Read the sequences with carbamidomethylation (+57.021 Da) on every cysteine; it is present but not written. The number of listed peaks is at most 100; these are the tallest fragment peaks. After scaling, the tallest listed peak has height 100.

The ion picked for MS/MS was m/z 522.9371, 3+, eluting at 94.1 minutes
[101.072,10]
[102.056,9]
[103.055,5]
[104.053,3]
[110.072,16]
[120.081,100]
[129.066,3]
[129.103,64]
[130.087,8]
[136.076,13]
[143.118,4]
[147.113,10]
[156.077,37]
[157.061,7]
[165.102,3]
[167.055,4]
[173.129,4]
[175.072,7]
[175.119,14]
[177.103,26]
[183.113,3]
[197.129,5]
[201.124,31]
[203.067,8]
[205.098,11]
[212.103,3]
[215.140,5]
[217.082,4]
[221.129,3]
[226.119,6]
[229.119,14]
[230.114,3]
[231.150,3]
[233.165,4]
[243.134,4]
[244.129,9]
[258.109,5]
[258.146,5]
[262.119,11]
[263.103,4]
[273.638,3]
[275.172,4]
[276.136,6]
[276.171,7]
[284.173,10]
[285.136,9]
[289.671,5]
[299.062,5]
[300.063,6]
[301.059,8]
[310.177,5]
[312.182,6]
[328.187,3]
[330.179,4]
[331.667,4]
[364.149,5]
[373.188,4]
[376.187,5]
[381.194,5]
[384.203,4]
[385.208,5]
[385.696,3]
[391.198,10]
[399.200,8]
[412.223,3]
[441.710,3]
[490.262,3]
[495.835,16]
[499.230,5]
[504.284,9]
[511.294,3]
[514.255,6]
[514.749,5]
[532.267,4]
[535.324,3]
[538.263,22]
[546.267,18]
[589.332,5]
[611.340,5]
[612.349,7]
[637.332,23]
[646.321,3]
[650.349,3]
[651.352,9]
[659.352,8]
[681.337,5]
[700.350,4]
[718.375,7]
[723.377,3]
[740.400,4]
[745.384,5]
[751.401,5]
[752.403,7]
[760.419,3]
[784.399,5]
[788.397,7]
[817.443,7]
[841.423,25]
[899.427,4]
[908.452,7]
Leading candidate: FKDIFQEIFDKH [confident]
Chemical formula: C75H107N17O20 | Precursor error: +1.0 ppm | Matched intensity: 35% | Taxon: Homo sapiens | Neutral mass: 1565.789 Da | Residues whose order the peaks leave open: F1-K2
What each peak is:
101.072 imm Q
102.056 imm E
110.072 imm H
120.081 imm F
156.077 y1
244.129 b4-NH3++
273.638 y4++
276.171 b2
284.173 y2
330.179 y5++
373.188 b3-H2O
376.187 int DIF
381.194 y3-H2O
385.696 y6-H2O++
391.198 b3
399.200 y3
504.284 b4
532.267 y8++
546.267 y4
646.321 y10++
651.352 b5
659.352 y5
788.397 y6
899.427 y7-NH3
908.452 b7

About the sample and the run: The sample under study is from Homo sapiens. Sample conditions: material: bladder tissue; method: LC-MS/MS, Q Exactive HF. Ions fragmented via HCD.